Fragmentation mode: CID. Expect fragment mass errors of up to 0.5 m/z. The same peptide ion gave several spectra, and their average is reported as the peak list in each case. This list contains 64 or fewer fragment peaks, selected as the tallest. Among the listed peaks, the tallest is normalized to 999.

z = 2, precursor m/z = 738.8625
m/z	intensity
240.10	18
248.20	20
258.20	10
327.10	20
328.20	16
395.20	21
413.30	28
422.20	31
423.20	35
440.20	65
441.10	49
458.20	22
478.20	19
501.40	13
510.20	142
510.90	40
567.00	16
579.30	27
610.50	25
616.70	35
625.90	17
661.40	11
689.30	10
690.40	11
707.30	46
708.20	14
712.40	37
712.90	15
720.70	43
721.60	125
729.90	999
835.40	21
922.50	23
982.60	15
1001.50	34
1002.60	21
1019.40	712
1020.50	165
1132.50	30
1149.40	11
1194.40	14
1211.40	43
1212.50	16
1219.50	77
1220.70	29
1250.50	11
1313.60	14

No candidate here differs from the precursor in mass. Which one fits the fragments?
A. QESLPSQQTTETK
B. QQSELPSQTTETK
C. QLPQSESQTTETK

A, which is QESLPSQQTTETK. A count of matched b and y ions gives 14 for A, 7 for B and 4 for C.

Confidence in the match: confident
Interpreted peaks:
248.20 y2
327.10 b3-H2O
440.20 b4-H2O
458.20 b4
478.20 y4
510.20 y9^2
579.30 y5
610.50 y11^2
707.30 y6
708.20 y6 M+1
729.90 p-H2O^2
835.40 y7
922.50 y8
1001.50 y9-H2O
1002.60 y9-H2O M+1
1019.40 y9
1020.50 y9 M+1
1132.50 y10
1211.40 b11-H2O
1219.50 y11
1220.70 y11 M+1